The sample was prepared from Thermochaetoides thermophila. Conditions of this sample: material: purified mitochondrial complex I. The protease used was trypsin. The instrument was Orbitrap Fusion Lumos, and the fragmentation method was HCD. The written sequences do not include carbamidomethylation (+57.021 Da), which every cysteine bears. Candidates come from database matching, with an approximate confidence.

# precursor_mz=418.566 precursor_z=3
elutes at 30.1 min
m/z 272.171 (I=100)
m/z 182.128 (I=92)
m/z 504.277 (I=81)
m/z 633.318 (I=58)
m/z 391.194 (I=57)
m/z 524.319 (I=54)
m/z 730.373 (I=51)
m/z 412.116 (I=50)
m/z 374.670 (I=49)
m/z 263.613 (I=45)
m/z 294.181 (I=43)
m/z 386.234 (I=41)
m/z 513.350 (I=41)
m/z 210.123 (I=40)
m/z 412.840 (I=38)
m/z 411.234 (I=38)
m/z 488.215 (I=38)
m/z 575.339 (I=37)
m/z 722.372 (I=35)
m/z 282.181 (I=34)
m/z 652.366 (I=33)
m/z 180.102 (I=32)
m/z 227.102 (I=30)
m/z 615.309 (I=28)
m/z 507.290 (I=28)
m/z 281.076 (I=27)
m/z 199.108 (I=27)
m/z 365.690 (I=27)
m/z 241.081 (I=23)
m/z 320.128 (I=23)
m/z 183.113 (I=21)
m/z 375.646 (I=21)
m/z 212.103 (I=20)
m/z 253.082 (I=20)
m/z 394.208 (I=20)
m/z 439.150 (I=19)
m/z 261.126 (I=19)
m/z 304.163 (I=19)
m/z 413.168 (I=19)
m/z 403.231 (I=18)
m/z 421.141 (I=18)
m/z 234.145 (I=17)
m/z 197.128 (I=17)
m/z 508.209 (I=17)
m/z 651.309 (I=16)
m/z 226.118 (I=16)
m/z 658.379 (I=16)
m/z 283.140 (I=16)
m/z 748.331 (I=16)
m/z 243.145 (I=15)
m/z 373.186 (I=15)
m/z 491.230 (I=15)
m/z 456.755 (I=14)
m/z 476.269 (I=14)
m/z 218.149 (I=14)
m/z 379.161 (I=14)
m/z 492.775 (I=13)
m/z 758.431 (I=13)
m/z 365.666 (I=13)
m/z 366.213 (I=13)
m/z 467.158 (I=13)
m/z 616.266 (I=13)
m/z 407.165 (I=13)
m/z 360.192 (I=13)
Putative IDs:
- KNPALPEITDR, probability 0.99
Chemical formula: C54H92N16O18 | Share of listed intensity explained: 29% | Bond coverage: 6 of 10 | Species: Chaetomium thermophilum | Neutral mass: 1252.676 Da | Stretches of unproven order: K1-N2, P3-A4, T9-R11
Interpreted peaks: 226.12 -> b2-NH3; 243.15 -> b2; 282.18 -> internal-PAL; 283.14 -> internal-NPA; 365.69 -> y6++; 373.19 -> y3-H2O; 391.19 -> y3; 394.21 -> b4-NH3; 411.23 -> b4; 504.28 -> y4; 507.29 -> b5-NH3; 524.32 -> b5; 615.31 -> y5-H2O; 633.32 -> y5; 730.37 -> y6